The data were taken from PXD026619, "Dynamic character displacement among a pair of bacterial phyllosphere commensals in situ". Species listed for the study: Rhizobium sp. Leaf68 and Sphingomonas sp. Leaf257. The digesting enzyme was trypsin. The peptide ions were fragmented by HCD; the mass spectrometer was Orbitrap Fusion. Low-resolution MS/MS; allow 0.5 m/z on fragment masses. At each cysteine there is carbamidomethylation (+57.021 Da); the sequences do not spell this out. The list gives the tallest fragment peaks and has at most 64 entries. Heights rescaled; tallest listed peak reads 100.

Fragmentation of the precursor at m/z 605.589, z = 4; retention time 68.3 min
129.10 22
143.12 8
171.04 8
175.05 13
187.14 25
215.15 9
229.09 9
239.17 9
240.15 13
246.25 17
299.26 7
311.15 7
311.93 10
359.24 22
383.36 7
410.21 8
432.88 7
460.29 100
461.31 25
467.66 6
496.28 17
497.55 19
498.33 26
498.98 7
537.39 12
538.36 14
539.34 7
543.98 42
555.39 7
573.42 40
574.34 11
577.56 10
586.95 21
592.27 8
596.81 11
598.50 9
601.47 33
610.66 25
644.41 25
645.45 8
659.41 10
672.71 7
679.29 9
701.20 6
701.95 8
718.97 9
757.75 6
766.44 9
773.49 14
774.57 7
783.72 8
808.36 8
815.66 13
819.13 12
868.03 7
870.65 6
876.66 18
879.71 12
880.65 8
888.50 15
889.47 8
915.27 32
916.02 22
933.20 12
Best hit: QKAVQIDAEKLHGIDEAITLAR
Probability correct: 99%
Calculated monoisotopic mass: 2418.3231 Da
Intensity explained: 55%
Cleavages seen: 15 of 21
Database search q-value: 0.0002
Protein: Large ribosomal subunit protein uL1 (rplA, A0ABU5LRZ9)
Protein positions: 8-29
Observed mass: 2418.327 Da
Ion assignments: 129.10 b2^2+; 175.05 y1; 229.09 a2 or y2-17; 239.17 b2-18; 240.15 b2-17; 246.25 y2; 311.15 b3-17; 359.24 y3; 410.21 b4-17; 460.29 y4; 461.31 y4 M+1; 573.42 y5; 574.34 y5 M+1; 598.50 y11^2+; 601.47 precursor-18^4+; 644.41 y6; 645.45 y6 M+1; 718.97 y13^2+; 766.44 b14^2+ or b7-17; 773.49 y7; 783.72 y14^2+; 819.13 y15^2+; 876.66 y16^2+; 879.71 b16-18^2+; 888.50 y8; 889.47 y8 M+1; 915.27 b17-18^2+; 933.20 y17^2+